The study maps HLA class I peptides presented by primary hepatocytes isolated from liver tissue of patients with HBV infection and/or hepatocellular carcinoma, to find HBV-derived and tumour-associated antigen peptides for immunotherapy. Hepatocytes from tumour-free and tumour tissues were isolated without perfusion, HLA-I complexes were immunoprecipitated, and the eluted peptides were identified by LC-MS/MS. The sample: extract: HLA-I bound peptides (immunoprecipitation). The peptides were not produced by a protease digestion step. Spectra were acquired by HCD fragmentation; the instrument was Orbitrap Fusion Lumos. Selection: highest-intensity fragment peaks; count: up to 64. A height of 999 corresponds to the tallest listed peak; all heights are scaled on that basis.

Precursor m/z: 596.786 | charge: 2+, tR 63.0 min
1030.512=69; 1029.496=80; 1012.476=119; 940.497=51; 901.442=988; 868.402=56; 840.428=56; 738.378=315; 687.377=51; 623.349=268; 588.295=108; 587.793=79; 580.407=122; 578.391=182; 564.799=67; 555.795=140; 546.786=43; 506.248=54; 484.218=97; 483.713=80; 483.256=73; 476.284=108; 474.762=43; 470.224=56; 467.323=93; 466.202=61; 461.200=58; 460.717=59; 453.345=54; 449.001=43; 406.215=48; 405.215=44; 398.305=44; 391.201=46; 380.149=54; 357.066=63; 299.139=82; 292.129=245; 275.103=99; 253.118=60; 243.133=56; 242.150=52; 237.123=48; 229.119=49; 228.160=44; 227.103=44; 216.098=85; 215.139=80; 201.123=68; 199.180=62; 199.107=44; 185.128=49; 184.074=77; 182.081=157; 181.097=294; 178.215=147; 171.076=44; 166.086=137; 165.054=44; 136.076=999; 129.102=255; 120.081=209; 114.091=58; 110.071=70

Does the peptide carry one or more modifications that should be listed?
No modification to report.

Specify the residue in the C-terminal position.
It is leucine or isoleucine (L/I).

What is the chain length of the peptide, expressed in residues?
It contains 9 residues.

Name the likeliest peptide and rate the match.
YQYDFSRTL [0.99]

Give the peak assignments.
y4 = 476.284, y5 = 623.349, y6 = 738.378, y7 = 901.442, y8 = 1029.496, b2 = 292.129, y1-H2O = 114.091, y2-H2O = 215.139, y8-NH3 = 1012.476, y8-H2O^2+ = 506.248, b2-NH3 = 275.103, imm(F) = 120.081, imm(Y) = 136.076

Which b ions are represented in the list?
b2.

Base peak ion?
The peak at m/z 136.076 is the ion imm(Y), which here means the immonium ion of tyrosine.

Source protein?
Bridge-like lipid transfer protein family member 2 (BLTP2, Q14667), residues 830 to 838.

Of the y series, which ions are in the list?
y4, y5, y6, y7 and y8.